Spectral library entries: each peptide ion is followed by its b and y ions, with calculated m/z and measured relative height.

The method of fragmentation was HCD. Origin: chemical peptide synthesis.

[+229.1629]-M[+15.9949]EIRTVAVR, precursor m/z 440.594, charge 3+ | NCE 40
619.332/0.01 (b_3),
545.341/0.47 (y_5),
523.797/0.01 (b_7(2+)),
506.248/0.07 (b_2),
488.278/0.02 (b_6(2+)),
472.288/0.19 (y_8(2+)),
444.293/0.33 (y_4),
438.744/0.02 (b_5(2+)),
407.767/0.74 (y_7(2+)),
377.206/0.06 (b_1),
351.224/0.06 (y_6(2+)),
345.224/0.41 (y_3),
274.187/0.09 (y_2),
222.650/0.01 (y_4(2+)),
175.119/1.00 (y_1)

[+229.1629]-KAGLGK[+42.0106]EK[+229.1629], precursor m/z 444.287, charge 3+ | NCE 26
826.535/0.02 (b_6),
732.445/0.14 (y_4),
675.424/0.08 (y_3),
656.429/0.10 (b_5),
599.408/0.28 (b_4),
505.318/1.00 (y_2),
486.324/0.31 (b_3),
478.292/0.06 (b_7(2+)),
451.779/0.02 (y_6(2+)),
429.302/0.06 (b_2),
413.771/0.20 (b_6(2+)),
376.276/0.99 (y_1),
366.726/0.17 (y_4(2+)),
338.216/0.20 (y_3(2+)),
328.718/0.02 (b_5(2+)),
243.666/0.01 (b_3(2+)),
215.155/0.01 (b_2(2+))

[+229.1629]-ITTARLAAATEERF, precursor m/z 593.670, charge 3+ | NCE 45
1007.516/0.27 (y_9),
894.432/0.50 (y_8),
823.394/0.44 (y_7),
752.357/0.41 (y_6),
729.412/0.31 (b_12(2+)),
718.878/0.06 (y_13(2+)),
681.320/0.22 (y_5),
664.890/0.41 (b_11(2+)),
616.387/0.53 (b_4),
600.369/0.35 (b_10(2+)),
580.273/0.12 (y_4),
549.845/0.38 (b_9(2+)),
545.350/0.82 (b_3),
514.327/0.36 (b_8(2+)),
478.808/0.17 (b_7(2+)),
451.230/1.00 (y_3),
444.302/0.62 (b_2),
443.290/0.12 (b_6(2+)),
386.748/0.55 (b_5(2+)),
343.254/0.83 (b_1),
322.187/0.77 (y_2),
226.119/0.22 (y_3(2+)),
166.086/0.32 (y_1)